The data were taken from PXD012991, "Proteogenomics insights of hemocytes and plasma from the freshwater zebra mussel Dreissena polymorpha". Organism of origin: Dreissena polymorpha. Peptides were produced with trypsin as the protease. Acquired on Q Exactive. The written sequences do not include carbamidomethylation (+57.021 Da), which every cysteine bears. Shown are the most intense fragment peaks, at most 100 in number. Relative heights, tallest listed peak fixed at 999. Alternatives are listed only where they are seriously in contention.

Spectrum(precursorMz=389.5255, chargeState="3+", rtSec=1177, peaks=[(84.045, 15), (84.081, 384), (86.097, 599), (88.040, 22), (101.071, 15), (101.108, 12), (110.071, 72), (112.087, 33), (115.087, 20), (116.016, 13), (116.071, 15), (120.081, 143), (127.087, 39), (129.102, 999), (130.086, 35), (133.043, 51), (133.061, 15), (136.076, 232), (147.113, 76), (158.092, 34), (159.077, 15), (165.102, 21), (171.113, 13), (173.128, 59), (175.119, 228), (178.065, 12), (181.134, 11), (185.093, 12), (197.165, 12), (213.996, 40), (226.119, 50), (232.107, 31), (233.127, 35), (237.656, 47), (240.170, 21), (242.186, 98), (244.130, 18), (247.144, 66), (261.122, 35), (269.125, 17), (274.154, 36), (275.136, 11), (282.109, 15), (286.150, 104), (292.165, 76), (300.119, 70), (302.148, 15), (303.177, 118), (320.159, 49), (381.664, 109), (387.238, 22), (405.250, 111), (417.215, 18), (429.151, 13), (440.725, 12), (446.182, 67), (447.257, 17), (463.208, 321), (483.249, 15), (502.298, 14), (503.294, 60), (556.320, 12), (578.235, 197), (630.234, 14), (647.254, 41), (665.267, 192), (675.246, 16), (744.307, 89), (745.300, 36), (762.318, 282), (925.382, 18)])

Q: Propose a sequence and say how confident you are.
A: LKYPSDCQR, probability 99%

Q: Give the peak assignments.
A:
mz,ion
84.05,immonium Q-NH3
84.08,immonium K-NH3
86.10,immonium L/I
88.04,immonium D
101.07,immonium Q
101.11,immonium K
112.09,immonium R-NH3
133.04,immonium C(cam)
136.08,immonium Y
158.09,y1-NH3
175.12,y1
185.09,internal PS
232.11,y3 2+
233.13,internal YP-CO
242.19,b2
261.12,internal YP
282.11,internal PSD-H2O
286.15,y2-NH3
292.17,internal KY
300.12,internal PSD
303.18,y2
381.66,y6 2+
387.24,b3-H2O
405.25,b3
446.18,y3-NH3
463.21,y3
502.30,b4
578.24,y4
647.25,y5-H2O
665.27,y5
744.31,y6-H2O
745.30,y6-NH3
762.32,y6
925.38,y7

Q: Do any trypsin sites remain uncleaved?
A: Cleavage was missed after K2, for a total of 1.